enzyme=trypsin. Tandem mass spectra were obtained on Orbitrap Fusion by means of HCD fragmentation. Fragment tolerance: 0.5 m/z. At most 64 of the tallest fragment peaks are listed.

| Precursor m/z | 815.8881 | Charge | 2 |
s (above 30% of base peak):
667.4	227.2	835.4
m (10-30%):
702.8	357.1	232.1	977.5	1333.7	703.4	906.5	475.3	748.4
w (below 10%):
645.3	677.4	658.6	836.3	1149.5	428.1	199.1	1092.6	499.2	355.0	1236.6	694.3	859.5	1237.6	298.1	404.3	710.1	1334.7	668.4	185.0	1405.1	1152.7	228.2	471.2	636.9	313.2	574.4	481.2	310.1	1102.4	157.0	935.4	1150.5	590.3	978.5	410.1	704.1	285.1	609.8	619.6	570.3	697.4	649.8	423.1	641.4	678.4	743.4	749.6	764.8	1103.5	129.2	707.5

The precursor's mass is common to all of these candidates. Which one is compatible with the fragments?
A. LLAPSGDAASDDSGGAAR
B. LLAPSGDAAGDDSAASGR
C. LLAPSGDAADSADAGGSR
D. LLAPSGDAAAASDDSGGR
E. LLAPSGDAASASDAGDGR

Answer E: LLAPSGDAASASDAGDGR. Ion matches (b and y): 13 for A, 13 for B, 12 for C, 14 for D and 18 for E.

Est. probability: 99%
Assigned peaks:
ion	m/z
y2	232.1
y4	404.3
y5	475.3
y6	590.3
y7	677.4
y8	748.4
y9	835.4
y10	906.5
y11	977.5
y12	1092.6
y13	1149.5
y14	1236.6
y15	1333.7
y15^2+	667.4
y16^2+	702.8
b2	227.2
b3	298.1
y15-H2O^2+	658.6
b8-H2O	707.5
a8	697.4
y7 M+1	678.4
y8 M+1	749.6
y9 M+1	836.3
y11 M+1	978.5
y13 M+1	1150.5
y14 M+1	1237.6
y15 M+1	1334.7